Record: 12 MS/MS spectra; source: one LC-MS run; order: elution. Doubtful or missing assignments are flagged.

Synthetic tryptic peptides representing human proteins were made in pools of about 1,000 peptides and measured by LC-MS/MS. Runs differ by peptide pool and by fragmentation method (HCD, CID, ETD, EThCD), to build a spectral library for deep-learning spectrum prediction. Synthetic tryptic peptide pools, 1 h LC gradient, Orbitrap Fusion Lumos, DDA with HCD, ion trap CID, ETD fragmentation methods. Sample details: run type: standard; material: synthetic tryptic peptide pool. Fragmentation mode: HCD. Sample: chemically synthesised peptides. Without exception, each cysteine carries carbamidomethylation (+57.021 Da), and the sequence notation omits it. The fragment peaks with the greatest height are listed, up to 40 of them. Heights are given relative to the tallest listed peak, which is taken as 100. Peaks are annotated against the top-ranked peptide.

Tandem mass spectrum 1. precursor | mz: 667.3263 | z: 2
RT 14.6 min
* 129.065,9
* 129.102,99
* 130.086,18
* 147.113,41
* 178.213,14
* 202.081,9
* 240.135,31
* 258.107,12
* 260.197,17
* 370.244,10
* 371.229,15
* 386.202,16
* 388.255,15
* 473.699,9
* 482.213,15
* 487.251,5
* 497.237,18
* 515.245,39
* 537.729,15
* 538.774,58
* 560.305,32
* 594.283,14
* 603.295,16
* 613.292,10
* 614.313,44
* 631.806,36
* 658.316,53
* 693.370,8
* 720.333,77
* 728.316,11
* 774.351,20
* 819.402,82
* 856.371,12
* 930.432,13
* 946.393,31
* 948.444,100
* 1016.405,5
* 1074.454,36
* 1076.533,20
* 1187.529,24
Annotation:
129.065: b2
129.102: y1-H2O
130.086: y1-NH3
147.113: y1
258.107: b3
260.197: y2
370.244: y3-H2O
371.229: y3-NH3
386.202: b4
388.255: y3
473.699: b9++
487.251: a5
497.237: b5-H2O
515.245: b5
537.729: b10++
538.774: y9++
560.305: y5
603.295: y10++
614.313: b6
631.806: y11++
658.316: precursor-H2O++
720.333: y6
774.351: b7
819.402: y7
930.432: y8-H2O
946.393: b9
948.444: y8
1074.454: b10
1076.533: y9
1187.529: b11
ID: AGEKEVCGDQIK, probability 0.99
Formula: C54H92N16O21S
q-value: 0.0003
Precursor neutral mass: 1332.638 Da
Order not fixed by the main ion series: G8-D9

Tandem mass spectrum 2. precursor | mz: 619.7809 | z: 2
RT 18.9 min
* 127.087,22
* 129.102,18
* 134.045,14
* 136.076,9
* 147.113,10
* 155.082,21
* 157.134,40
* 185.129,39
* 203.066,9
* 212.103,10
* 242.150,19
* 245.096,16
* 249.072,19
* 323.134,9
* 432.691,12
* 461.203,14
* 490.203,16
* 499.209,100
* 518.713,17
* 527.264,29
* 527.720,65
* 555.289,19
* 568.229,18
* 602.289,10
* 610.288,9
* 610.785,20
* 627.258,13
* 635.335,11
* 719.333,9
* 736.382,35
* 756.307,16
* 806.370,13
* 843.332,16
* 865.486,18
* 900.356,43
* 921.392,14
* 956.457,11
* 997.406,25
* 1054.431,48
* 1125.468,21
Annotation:
127.087: int. GP-CO
134.045: y1
136.076: imm. Y
155.082: int. GP
157.134: a2
185.129: b2
203.066: int. SD
212.103: int. GPG
242.150: b3
249.072: y2
490.203: y9-H2O++
499.209: y9++
518.713: y10-H2O++
527.720: y10++
627.258: y5
756.307: y6
843.332: y7
900.356: y8
997.406: y9
1054.431: y10
1125.468: y11
ID: LAGPGSEKYSDD, probability 0.99
Formula: C52H79N13O22
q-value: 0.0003
Precursor neutral mass: 1237.547 Da
Order not fixed by the main ion series: K8-S10

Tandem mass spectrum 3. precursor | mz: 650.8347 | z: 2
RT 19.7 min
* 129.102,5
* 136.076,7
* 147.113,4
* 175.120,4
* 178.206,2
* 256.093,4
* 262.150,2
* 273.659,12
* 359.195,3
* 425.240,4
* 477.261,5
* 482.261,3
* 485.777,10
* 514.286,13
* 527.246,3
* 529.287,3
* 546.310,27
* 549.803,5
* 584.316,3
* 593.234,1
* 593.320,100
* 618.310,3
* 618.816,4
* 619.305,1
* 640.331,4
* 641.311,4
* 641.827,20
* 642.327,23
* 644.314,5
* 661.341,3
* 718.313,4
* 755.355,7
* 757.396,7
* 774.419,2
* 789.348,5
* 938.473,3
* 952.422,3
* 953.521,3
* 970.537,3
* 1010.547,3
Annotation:
175.120: y1
256.093: b3-H2O
262.150: y2
425.240: int. PVLD
477.261: y9-NH3++
482.261: int. PVLDG
485.777: y9++
514.286: y10++
527.246: b6
529.287: y5-NH3
546.310: y5
549.803: y11++
584.316: y12-H2O++
593.320: y12++
640.331: b7
641.827: precursor-H2O++
642.327: precursor-NH3++
644.314: y6-NH3
661.341: y6
755.355: b8
757.396: y7-NH3
774.419: y7
953.521: y9-NH3
970.537: y9
1010.547: y10-NH3
ID: DSAGPVLDGARSR, probability 0.99
Formula: C52H89N19O20
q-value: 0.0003
Precursor neutral mass: 1299.655 Da
Order not fixed by the main ion series: P5-V6, G9-R11

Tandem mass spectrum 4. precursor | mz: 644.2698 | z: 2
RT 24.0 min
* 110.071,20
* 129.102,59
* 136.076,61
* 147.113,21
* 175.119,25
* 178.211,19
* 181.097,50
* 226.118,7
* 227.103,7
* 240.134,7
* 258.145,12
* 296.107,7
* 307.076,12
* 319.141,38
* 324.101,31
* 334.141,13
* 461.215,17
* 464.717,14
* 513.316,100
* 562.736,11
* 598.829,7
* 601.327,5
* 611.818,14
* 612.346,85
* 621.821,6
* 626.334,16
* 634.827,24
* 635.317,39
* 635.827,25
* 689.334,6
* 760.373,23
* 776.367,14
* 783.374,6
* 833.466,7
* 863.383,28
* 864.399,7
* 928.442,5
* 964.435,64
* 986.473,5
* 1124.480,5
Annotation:
110.071: imm. H
136.076: imm. Y
296.107: a2
319.141: y2
324.101: b2
461.215: y4
562.736: y10++
689.334: y6
776.367: y7
863.383: y8
864.399: y8 isotope
964.435: y9
1124.480: y10
ID: YCTSSEVAAHY, probability 0.99
Formula: C55H78N14O20S
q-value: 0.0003
Precursor neutral mass: 1286.525 Da
Order not fixed by the main ion series: E6-V7, H10-Y11

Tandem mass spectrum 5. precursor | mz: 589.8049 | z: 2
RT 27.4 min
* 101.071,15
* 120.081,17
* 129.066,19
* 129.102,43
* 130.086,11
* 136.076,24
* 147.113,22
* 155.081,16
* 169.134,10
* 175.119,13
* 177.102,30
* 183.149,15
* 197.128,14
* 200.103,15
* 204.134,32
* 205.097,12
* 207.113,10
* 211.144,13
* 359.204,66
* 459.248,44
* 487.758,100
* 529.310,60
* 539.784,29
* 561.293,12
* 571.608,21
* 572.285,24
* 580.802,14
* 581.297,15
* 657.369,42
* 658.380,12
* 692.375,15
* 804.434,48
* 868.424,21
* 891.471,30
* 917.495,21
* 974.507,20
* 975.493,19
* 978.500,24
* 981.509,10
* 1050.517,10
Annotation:
101.071: imm. Q
120.081: imm. F
129.102: y1-H2O
130.086: y1-NH3
147.113: y1
177.102: a2
204.134: y2
205.097: b2
459.248: y8++
487.758: y9++
561.293: y10++
580.802: precursor-H2O++
581.297: precursor-H2O++ isotope
692.375: y6
917.495: y8
974.507: y9
ID: GFGPQCKSIGK, probability 0.99
Formula: C51H83N15O15S
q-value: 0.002
Precursor neutral mass: 1177.595 Da
Order not fixed by the main ion series: P4-Q5, C6-I9

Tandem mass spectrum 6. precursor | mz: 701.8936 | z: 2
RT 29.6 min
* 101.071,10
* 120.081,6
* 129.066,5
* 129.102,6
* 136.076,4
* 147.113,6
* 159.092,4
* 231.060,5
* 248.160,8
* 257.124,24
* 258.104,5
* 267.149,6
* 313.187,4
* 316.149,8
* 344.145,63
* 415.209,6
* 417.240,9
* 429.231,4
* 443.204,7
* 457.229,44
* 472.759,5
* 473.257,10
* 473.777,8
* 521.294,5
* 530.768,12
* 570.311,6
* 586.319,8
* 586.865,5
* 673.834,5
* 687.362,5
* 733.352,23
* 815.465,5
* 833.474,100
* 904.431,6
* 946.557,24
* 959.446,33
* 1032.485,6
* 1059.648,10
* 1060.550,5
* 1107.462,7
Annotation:
101.071: imm. Q
129.102: y1-H2O
147.113: y1
248.160: y2
258.104: int. EQ
316.149: a3
344.145: b3
417.240: y7++
429.231: a4
457.229: b4
473.777: y8++
570.311: b5
586.319: y5-H2O
687.362: y6-H2O
815.465: y7-H2O
833.474: y7
946.557: y8
1059.648: y9
ID: EDVILKTEQVTK, probability 0.75; else something else, probability 0.25
Precursor neutral mass: 1401.773 Da

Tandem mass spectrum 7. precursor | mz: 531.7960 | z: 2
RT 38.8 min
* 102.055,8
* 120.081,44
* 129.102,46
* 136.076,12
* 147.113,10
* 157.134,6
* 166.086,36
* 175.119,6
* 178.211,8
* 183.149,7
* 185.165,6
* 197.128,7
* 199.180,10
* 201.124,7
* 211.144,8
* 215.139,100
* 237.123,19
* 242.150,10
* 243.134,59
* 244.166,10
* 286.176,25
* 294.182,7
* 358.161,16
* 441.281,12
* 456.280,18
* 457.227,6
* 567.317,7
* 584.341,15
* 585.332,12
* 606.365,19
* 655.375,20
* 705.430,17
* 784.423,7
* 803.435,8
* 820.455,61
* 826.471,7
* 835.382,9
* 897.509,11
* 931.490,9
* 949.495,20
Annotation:
102.055: imm. E
120.081: imm. F
166.086: y1
215.139: a2
237.123: y2
242.150: int. LQ
243.134: b2
358.161: b3
441.281: int. KLQA
456.280: int. DVKL
457.227: b4
567.317: b5-H2O
585.332: b5
606.365: y5
705.430: y6
803.435: y7-NH3
820.455: y7
826.471: b7
897.509: b8
931.490: y8-H2O
949.495: y8
ID: LEDVKLQAF, probability 0.99
Formula: C49H79N11O15
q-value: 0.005
Precursor neutral mass: 1061.577 Da
Order not fixed by the main ion series: L6-Q7

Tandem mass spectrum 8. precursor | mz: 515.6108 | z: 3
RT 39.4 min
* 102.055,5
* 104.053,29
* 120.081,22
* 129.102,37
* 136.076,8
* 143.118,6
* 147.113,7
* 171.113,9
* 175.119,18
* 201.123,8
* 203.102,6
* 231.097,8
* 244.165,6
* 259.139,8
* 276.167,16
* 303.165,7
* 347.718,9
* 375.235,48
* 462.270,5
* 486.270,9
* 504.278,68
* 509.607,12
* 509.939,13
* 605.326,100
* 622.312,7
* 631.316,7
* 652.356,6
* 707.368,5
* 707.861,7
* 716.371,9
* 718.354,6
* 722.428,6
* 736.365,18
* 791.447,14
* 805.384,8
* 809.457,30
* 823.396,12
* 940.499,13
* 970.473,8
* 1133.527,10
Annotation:
102.055: imm. E
104.053: imm. M
120.081: imm. F
136.076: imm. Y
143.118: a2
171.113: b2
175.119: y1
201.123: int. VT
203.102: int. TE-CO
231.097: int. TE
259.139: y2-NH3
276.167: y2
303.165: y5++
375.235: y3
462.270: int. GIKY
486.270: y4-H2O
504.278: y4
509.607: precursor-H2O+++
509.939: precursor-NH3+++
605.326: y5
622.312: y10-H2O++
631.316: y10++
707.368: y12-H2O++
707.861: y12-NH3++
716.371: y12++
718.354: y6-H2O
722.428: b6
736.365: y6
791.447: b7-H2O
805.384: y7-H2O
809.457: b7
823.396: y7
940.499: b8
970.473: y8
1133.527: y9
ID: LGIKYFSMTEVTR, probability 0.99
Formula: C70H113N17O20S
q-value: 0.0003
Precursor neutral mass: 1543.811 Da
Order not fixed by the main ion series: none

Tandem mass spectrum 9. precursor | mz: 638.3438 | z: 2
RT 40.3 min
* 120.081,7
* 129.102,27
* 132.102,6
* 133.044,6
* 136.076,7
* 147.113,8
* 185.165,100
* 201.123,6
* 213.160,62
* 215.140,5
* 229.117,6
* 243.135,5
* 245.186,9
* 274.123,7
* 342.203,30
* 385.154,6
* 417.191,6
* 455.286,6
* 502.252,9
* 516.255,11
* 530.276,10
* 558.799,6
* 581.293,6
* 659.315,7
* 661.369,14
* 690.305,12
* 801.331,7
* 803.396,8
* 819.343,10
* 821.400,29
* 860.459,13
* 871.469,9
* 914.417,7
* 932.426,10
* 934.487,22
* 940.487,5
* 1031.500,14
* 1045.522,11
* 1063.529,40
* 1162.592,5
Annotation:
132.102: y1
133.044: imm. C(cam)
185.165: a2
201.123: int. VE-CO
213.160: b2
215.140: int. EL-CO
229.117: int. VE
243.135: int. EL
245.186: y2
274.123: int. LC
342.203: b3
417.191: int. CKQ
455.286: b4
516.255: b8++
530.276: int. LCKQ
661.369: y5
821.400: y6
871.469: b7
934.487: y7
1031.500: b8
1045.522: y8-H2O
1063.529: y8
1162.592: y9
ID: LVELCKQCLL, probability 0.99
Formula: C55H98N14O16S2
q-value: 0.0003
Precursor neutral mass: 1274.673 Da
Order not fixed by the main ion series: K6-Q7

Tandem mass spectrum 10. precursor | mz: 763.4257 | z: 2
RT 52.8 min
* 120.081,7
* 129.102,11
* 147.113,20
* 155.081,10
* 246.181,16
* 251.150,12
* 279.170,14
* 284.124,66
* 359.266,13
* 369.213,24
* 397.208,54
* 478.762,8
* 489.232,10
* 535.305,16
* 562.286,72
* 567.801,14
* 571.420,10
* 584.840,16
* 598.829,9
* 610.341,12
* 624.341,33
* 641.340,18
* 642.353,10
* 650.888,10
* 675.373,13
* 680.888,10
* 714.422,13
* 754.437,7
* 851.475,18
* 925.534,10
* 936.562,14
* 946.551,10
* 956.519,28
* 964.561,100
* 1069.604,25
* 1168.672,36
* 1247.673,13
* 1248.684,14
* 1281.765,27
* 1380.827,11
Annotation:
120.081: imm. F
251.150: b2
279.170: y2
284.124: int. PGE
397.208: int. LPGE
562.286: y5
624.341: b11++
641.340: b5
642.353: b5 isotope
675.373: y6
680.888: b12++
851.475: b7
936.562: a8
946.551: b8-H2O
964.561: b8
1247.673: b11
1248.684: b11 isotope
ID: HLKDFPILPGEIF, probability 0.99
Formula: C75H112N16O18
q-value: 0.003
Precursor neutral mass: 1524.837 Da
Order not fixed by the main ion series: H1-L2, K3-F5, P6-I7, P9-E11

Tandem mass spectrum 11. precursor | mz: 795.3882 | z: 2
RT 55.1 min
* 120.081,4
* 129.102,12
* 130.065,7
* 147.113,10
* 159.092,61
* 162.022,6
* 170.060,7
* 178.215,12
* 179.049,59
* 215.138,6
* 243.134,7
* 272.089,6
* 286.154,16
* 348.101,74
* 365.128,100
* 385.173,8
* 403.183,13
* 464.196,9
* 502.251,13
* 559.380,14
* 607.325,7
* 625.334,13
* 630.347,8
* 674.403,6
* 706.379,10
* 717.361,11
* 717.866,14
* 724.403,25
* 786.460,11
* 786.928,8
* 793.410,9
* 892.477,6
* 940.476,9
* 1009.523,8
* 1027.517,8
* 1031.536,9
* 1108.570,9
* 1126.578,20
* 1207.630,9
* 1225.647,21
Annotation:
120.081: imm. F
159.092: imm. W
179.049: y1
272.089: b3-H2O
286.154: int. VW
365.128: y2
385.173: b4-H2O
403.183: b4
464.196: y3
502.251: b5
630.347: b6
793.410: b7
940.476: b8
1027.517: b9
1108.570: b10-H2O
1126.578: b10
1207.630: b11-H2O
1225.647: b11
ID: SDSLVKYFSVVWC, probability 0.99
Formula: C74H108N16O21S
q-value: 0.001
Precursor neutral mass: 1588.762 Da
Order not fixed by the main ion series: S1-L4

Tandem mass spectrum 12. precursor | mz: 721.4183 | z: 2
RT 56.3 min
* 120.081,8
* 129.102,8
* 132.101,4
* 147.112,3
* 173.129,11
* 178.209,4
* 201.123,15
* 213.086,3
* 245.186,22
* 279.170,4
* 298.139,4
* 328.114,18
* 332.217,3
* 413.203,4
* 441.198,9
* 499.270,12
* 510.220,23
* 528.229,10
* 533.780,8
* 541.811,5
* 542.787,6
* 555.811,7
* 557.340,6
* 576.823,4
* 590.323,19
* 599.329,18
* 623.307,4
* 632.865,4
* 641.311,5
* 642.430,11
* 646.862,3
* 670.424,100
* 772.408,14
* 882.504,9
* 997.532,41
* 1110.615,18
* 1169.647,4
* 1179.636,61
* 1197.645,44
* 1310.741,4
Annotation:
132.101: y1
173.129: int. SL-CO
201.123: int. SL
213.086: int. PD
245.186: y2
328.114: int. PDD
332.217: y3
441.198: int. IPDD
499.270: b9++
528.229: int. PDDLS
555.811: b10++
557.340: b5
590.323: b11-H2O++
599.329: b11++
641.311: int. PDDLSL
642.430: a6
646.862: b12-H2O++
670.424: b6
772.408: y7
882.504: b8
997.532: b9
1110.615: b10
1169.647: a11
1179.636: b11-H2O
1197.645: b11
1310.741: b12
ID: SSLRLIPDDLSLL, probability 0.99
Formula: C64H112N16O21
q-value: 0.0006
Precursor neutral mass: 1440.822 Da
Order not fixed by the main ion series: S1-L5, P7-D8